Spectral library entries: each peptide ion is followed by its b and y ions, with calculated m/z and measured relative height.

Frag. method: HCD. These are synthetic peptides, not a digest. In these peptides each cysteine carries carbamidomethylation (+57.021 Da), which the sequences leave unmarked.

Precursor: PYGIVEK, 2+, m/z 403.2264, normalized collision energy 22
- 708.3926 100 y_6
- 659.3399 7 b_6
- 545.3293 92 y_5
- 530.2973 9 b_5
- 488.3079 2 y_4
- 431.2289 12 b_4
- 375.2238 10 y_3
- 354.7000 1 y_6(2+)
- 318.1448 8 b_3
- 276.1554 11 y_2
- 261.1234 22 b_2
- 147.1128 18 y_1

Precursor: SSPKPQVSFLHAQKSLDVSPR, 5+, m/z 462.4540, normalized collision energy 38
- 1350.7488 2 y_12
- 1237.6648 12 y_11
- 1100.6058 26 y_10
- 1029.5687 20 y_9
- 906.4918 3 y_16(2+)
- 901.5101 23 y_8
- 842.4625 13 y_15(2+)
- 792.9283 14 y_14(2+)
- 773.4152 40 y_7
- 749.4122 5 y_13(2+)
- 686.3832 20 y_6
- 675.8781 6 y_12(2+)
- 637.0145 4 y_17(3+)
- 625.3304 5 b_6
- 619.3360 24 y_11(2+)
- 579.3212 1 b_16(3+)
- 573.2991 53 y_5
- 550.8066 5 y_10(2+)
- 528.9546 3 y_14(3+)
- 458.2722 100 y_4
- 451.2587 8 y_8(2+)
- 413.2264 6 y_11(3+)
- 359.2037 42 y_3
- 272.1717 26 y_2
- 175.1190 24 y_1
- 175.0713 43 b_2

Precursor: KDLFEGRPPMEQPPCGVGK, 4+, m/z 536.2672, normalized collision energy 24
- 1300.6354 2 b_11
- 846.4468 2 b_7
- 763.3770 2 b_13(2+)
- 755.3687 2 y_14(2+)
- 714.8506 100 b_12(2+)
- 714.3604 89 y_7
- 690.3457 4 b_6
- 650.8214 99 b_11(2+)
- 633.3243 4 b_5
- 617.3076 47 y_6
- 586.3000 69 b_10(2+)
- 520.7798 12 b_9(2+)
- 520.2548 10 y_5
- 504.2816 6 b_4
- 484.9077 1 y_13(3+)
- 476.9029 1 b_12(3+)
- 472.2534 12 b_8(2+)
- 434.2167 4 b_11(3+)
- 423.7271 13 b_7(2+)
- 360.2242 10 y_4
- 357.6838 94 y_7(2+)
- 357.2133 2 b_3
- 317.1658 2 b_5(2+)
- 309.1574 4 y_6(2+)
- 303.2027 1 y_3
- 244.1292 2 b_2
- 204.1343 7 y_2
- 147.1128 5 y_1

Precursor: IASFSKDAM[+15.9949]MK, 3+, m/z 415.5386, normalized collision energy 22
- 826.3798 4 y_7
- 739.3477 1 y_6
- 611.2527 3 y_5
- 566.2623 100 y_10(2+)
- 530.7437 59 y_9(2+)
- 496.2258 1 y_4
- 487.2277 6 y_8(2+)
- 413.6935 4 y_7(2+)
- 185.1284 11 b_2
- 147.1128 3 y_1

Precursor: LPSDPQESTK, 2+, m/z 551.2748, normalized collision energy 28
- 988.4582 9 y_9
- 955.4367 1 b_9
- 891.4054 20 y_8
- 854.3890 1 b_8
- 804.3734 5 y_7
- 767.3570 1 b_7
- 689.3464 21 y_6
- 638.3144 1 b_6
- 592.2937 1 y_5
- 510.2558 1 b_5
- 494.7327 100 y_9(2+)
- 464.2351 1 y_4
- 446.2064 1 y_8(2+)
- 413.2031 6 b_4
- 402.6903 1 y_7(2+)
- 345.1768 3 y_6(2+)
- 335.1925 2 y_3
- 298.1761 1 b_3
- 248.1605 1 y_2
- 211.1441 6 b_2
- 147.1128 2 y_1

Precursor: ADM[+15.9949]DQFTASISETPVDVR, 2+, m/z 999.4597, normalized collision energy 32
- 1421.7271 23 y_13
- 1274.6587 40 y_12
- 1173.6110 35 y_11
- 1102.5739 44 y_10
- 1015.5419 21 y_9
- 902.4578 55 y_8
- 815.4258 9 y_7
- 724.2607 7 b_6
- 686.3832 25 y_6
- 585.3355 49 y_5
- 577.1923 12 b_5
- 449.1337 10 b_4
- 389.2143 9 y_3
- 334.1067 10 b_3
- 274.1874 100 y_2
- 175.1190 15 y_1

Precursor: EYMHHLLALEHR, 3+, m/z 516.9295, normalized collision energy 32
- 1237.6034 1 b_10
- 1125.6276 1 y_9
- 1108.5608 1 b_9
- 995.4767 2 b_8
- 988.5687 9 y_8
- 924.4396 2 b_7
- 851.5098 14 y_7
- 811.3556 8 b_6
- 738.4257 42 y_6
- 710.3693 6 y_11(2+)
- 698.2715 13 b_5
- 687.8348 1 b_11(2+)
- 628.8376 14 y_10(2+)
- 625.3416 100 y_5
- 563.3174 19 y_9(2+)
- 561.2126 3 b_4
- 554.7841 1 b_9(2+)
- 554.3045 51 y_4
- 498.2420 4 b_8(2+)
- 494.7880 22 y_8(2+)
- 462.7234 5 b_7(2+)
- 441.2205 39 y_3
- 426.2585 2 y_7(2+)
- 406.1814 12 b_6(2+)
- 369.7165 6 y_6(2+)
- 349.6394 1 b_5(2+)
- 313.1745 14 y_5(2+)
- 312.1779 50 y_2
- 293.1132 6 b_2
- 277.6559 12 y_4(2+)
- 221.1139 1 y_3(2+)
- 175.1190 22 y_1
- 156.5926 2 y_2(2+)

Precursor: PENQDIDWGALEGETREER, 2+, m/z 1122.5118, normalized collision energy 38
- 1432.6815 12 y_12
- 1246.6022 4 y_11
- 1073.9855 2 y_18(2+)
- 1009.4641 10 y_17(2+)
- 1005.4596 2 y_8
- 952.4427 2 y_16(2+)
- 876.4170 12 y_7
- 830.8999 39 y_14(2+)
- 812.3421 19 b_7
- 774.3578 4 y_13(2+)
- 716.8444 100 y_12(2+)
- 697.3151 3 b_6
- 690.3529 12 y_5
- 623.8047 3 y_11(2+)
- 584.2311 32 b_5
- 469.2041 12 b_4
- 433.2041 7 y_3
- 341.1456 18 b_3
- 304.1616 25 y_2
- 227.1026 18 b_2
- 175.1190 25 y_1

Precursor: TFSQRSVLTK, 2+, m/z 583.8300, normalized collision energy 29
- 1065.6051 2 y_9
- 1020.5472 41 b_9
- 919.4996 100 b_8
- 918.5367 60 y_8
- 831.5047 6 y_7
- 806.4155 42 b_7
- 707.3471 7 b_6
- 620.3151 7 b_5
- 547.3450 2 y_5
- 533.3062 19 y_9(2+)
- 510.7773 3 b_9(2+)
- 459.7720 18 y_8(2+)
- 403.7114 2 b_7(2+)
- 361.2445 19 y_3
- 249.1234 32 b_2
- 248.1605 67 y_2
- 147.1128 53 y_1

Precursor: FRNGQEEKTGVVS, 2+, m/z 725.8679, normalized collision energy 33
- 1147.5590 12 y_11
- 1147.5491 12 b_10
- 1090.5276 11 b_9
- 989.4799 56 b_8
- 861.3849 89 b_7
- 732.3423 43 b_6
- 673.3466 67 b_12(2+)
- 623.8124 100 b_11(2+)
- 603.2997 28 b_5
- 590.3508 12 y_6
- 574.2831 67 y_11(2+)
- 574.2782 67 b_10(2+)
- 545.7675 41 b_9(2+)
- 495.2436 20 b_8(2+)
- 304.1768 15 b_2
- 205.1183 20 y_2

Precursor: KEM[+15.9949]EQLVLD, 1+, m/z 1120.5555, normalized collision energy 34
- 987.5179 48 b_8
- 874.4339 100 b_7
- 775.3655 93 b_6
- 662.2814 49 b_5
- 534.2228 34 b_4
- 258.1448 21 b_2
- 247.1288 5 y_2

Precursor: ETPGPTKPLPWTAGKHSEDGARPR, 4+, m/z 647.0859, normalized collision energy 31
- 1015.5025 3 b_19(2+)
- 1002.0321 3 y_18(2+)
- 937.9846 45 y_17(2+)
- 889.4583 2 y_16(2+)
- 832.9162 27 y_15(2+)
- 785.7487 100 y_22(3+)
- 784.3898 15 y_14(2+)
- 753.3978 37 y_21(3+)
- 734.3906 26 y_20(3+)
- 691.3502 41 y_13(2+)
- 668.3572 6 y_18(3+)
- 640.8264 38 y_12(2+)
- 625.6589 11 y_17(3+)
- 605.3078 27 y_11(2+)
- 576.7971 5 y_10(2+)
- 555.6132 44 y_15(3+)
- 512.7496 22 y_9(2+)
- 461.2359 12 y_13(3+)
- 444.2201 4 y_8(2+)
- 427.5533 8 y_12(3+)
- 403.8743 3 y_11(3+)
- 384.8671 2 y_10(3+)
- 342.1688 7 y_9(3+)
- 336.1828 11 y_6(2+)
- 328.1503 2 b_3
- 278.6693 36 y_5(2+)
- 272.1717 3 y_2
- 231.0975 20 b_2
- 175.1190 1 y_1